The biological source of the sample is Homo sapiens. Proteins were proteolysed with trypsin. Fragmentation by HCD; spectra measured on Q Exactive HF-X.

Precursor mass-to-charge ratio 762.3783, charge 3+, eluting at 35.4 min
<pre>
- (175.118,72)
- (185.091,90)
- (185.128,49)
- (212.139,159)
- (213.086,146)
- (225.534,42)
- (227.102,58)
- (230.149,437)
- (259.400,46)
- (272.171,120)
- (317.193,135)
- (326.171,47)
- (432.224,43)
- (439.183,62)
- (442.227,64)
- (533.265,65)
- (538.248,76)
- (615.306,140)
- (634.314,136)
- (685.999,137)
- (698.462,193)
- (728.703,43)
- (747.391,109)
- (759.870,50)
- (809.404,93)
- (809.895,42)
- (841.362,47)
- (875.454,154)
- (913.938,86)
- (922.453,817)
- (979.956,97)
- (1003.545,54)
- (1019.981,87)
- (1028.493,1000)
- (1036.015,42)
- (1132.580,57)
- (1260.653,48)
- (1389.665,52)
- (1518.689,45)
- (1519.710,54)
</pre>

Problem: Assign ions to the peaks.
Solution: 175.118 [y1], 317.193 [y3], 432.224 [y4], 533.265 [y5], 634.314 [y6], 747.391 [y7], 875.454 [y8], 1003.545 [y9], 1132.580 [y10], 1260.653 [y11], 759.870 [y13 2+], 809.404 [y14 2+], 922.453 [y16 2+], 979.956 [y17 2+], 1028.493 [y18 2+], 685.999 [y18 3+], 230.149 [b2], 442.227 [b4], 913.938 [y16-NH3 2+], 1019.981 [y18-NH3 2+], 212.139 [b2-H2O], 185.091 [internal PD-CO], 213.086 [internal PD], 227.102 [internal PE], 326.171 [internal PEV], 439.183 [internal PDPE], 538.248 [internal PDPEV]

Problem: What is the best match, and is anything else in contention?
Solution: TKPDPEVEEQEKQLTTDAAR - 99%